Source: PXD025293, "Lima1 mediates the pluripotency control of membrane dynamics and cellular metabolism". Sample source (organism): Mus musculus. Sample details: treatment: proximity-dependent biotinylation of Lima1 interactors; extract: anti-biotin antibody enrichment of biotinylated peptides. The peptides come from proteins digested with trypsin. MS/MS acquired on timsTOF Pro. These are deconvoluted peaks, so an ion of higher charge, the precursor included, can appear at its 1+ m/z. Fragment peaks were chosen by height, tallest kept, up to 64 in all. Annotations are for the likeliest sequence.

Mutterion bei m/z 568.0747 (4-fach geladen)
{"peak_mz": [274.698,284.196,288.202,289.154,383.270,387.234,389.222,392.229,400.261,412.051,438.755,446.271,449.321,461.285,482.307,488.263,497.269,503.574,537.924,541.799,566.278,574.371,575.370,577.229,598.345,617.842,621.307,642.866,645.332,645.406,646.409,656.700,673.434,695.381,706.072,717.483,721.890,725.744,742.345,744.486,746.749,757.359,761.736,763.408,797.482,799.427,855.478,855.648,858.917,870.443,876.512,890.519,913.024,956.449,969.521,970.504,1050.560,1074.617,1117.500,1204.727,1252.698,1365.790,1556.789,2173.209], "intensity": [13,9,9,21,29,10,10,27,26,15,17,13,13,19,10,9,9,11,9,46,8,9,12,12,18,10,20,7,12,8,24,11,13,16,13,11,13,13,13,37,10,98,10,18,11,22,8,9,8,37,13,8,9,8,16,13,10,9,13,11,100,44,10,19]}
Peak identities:
| m/z | ion |
|---|---|
| 757.359 | y6 |
| 870.443 | y7 +L |
| 969.521 | y8 +V |
| 541.799 | y9++ +L |
| 598.345 | y10++ +L |
| 1252.698 | y11 +G |
| 1365.790 | y12 +L |
| 763.408 | y13++ +C[Carbamidomethyl] |
| 855.478 | y15++ +LA |
| 673.434 | b6 |
| 744.486 | b7 +A |
| 1074.617 | b10 +C[Carbamidomethyl]LG |
| 617.842 | y11-H2O++ |
| 284.196 | internal LGL |
| 461.285 | internal PLHL |
| 574.371 | internal PLHLL |
| 645.406 | internal PLHLLA |
Possible peptides:
#1 VPLHLLAC[Carbamidomethyl]LGLLVLHDSDRK (99%)
Modifications: carbamidomethylation on C8
Bond coverage: 10 of 19
Protein match: Molybdate-anion transporter (Mfsd5, Q921Y4)
Protein positions: 383-402
Observed mass: 2268.270 Da
Residues whose order the peaks leave open: V1-L5, H15-K20